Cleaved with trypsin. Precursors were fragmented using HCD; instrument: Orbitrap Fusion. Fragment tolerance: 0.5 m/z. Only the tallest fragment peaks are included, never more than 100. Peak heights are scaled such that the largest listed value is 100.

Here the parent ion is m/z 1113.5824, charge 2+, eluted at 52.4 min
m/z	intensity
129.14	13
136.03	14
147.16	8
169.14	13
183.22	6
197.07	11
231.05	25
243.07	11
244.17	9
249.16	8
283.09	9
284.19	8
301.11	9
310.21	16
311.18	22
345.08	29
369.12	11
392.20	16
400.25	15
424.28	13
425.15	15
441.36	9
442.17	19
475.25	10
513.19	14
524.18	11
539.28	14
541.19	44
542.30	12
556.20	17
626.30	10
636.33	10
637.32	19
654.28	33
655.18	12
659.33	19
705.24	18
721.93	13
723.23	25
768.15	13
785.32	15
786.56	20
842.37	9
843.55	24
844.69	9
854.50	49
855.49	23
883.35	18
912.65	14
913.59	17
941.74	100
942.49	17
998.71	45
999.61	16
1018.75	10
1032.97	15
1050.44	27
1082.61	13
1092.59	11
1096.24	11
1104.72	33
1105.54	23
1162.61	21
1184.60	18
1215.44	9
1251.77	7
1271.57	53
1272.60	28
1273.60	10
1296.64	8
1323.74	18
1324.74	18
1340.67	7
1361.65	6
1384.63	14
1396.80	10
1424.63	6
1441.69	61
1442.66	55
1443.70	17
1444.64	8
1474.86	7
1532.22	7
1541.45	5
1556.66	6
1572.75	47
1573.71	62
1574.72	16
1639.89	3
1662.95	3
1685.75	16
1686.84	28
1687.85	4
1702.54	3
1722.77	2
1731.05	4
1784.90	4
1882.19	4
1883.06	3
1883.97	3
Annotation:
mz,ion
147.16,y1
400.25,y4
556.20,y5
854.50,y8
1184.60,y11
1271.57,y12
1384.63,y13
1441.69,y14
1572.75,y15
1685.75,y16
843.55,y16^2
1784.90,y17
941.74,y18^2
998.71,y19^2
231.05,b2
345.08,b3
442.17,b4
541.19,b5
654.28,b6
785.32,b7
842.37,b8
942.49,b18^2
129.14,y1-H2O
539.28,y5-NH3
1424.63,y14-NH3
425.15,b4-NH3
524.18,b5-NH3
637.32,b6-NH3
513.19,a5
626.30,a6
636.33,b6-H2O or y12^2
1104.72,prec-H2O^2
542.30,b5 iso1
655.18,b6 iso1
855.49,y8 iso1
1272.60,y12 iso1
1442.66,y14 iso1
Call: TENPVIMGLSSQN[Deamidated]GQLRGPVK [fairly confident, 85%]
Mods: deamidation on N13 | Formula: C94H160N28O32S | Monoisotopic mass: 2225.1474 Da | Explained intensity: 54% | Bond coverage: 14 of 20 | Species: Mus musculus | Precursor neutral mass: 2225.150 Da | Residues the ladder does not order: T1-E2, S11-N13, G14-L16, P19-V20